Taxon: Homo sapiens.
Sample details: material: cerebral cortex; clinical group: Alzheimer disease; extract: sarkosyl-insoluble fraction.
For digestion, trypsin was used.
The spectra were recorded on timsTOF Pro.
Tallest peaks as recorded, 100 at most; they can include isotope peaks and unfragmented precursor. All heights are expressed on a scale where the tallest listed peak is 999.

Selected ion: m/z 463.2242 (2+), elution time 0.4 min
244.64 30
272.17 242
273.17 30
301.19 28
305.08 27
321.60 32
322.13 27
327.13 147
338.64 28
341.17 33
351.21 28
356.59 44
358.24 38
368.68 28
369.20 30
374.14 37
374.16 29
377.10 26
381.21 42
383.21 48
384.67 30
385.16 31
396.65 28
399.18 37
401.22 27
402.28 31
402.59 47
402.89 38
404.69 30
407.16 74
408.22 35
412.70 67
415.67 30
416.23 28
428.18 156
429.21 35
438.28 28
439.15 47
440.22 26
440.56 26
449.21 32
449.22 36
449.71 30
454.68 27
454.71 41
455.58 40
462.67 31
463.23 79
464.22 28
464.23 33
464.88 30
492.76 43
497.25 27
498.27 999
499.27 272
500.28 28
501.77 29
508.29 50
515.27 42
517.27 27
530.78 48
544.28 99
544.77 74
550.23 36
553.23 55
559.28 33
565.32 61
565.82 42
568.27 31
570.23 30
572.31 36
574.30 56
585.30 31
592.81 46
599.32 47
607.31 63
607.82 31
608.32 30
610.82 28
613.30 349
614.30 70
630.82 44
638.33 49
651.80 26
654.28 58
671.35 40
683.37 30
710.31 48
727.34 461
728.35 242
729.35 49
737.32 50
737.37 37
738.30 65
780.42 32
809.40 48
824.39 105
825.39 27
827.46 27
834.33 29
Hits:
1. TPNDPEPR (prob. 99%)
Mods: none
Elemental formula: C38H60N12O15
Precursor mass error: +4.0 ppm
Explained intensity: 54%
Cleavages seen: 6 of 7
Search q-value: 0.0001
From protein: Alpha-1-syntrophin (SNTA1, Q13424)
Position in protein: 227-234
Organism: Homo sapiens
Termini: one end was not made by the enzyme
Peaks accounted for: y2+ at 272.17, int PND at 327.13, y3-H2O+ at 383.21, y3+ at 401.22, y7++ at 412.70, b4+ at 428.18, precursor-NH3++ at 454.71, precursor++ at 463.23, y4+ at 498.27, y4+ iso1 at 499.27, int PNDPE at 553.23, y5+ at 613.30, y5+ iso1 at 614.30, b6+ at 654.28, y6-NH3+ at 710.31, y6+ at 727.34, y6+ iso1 at 728.35, y6+ iso2 at 729.35, y7+ at 824.39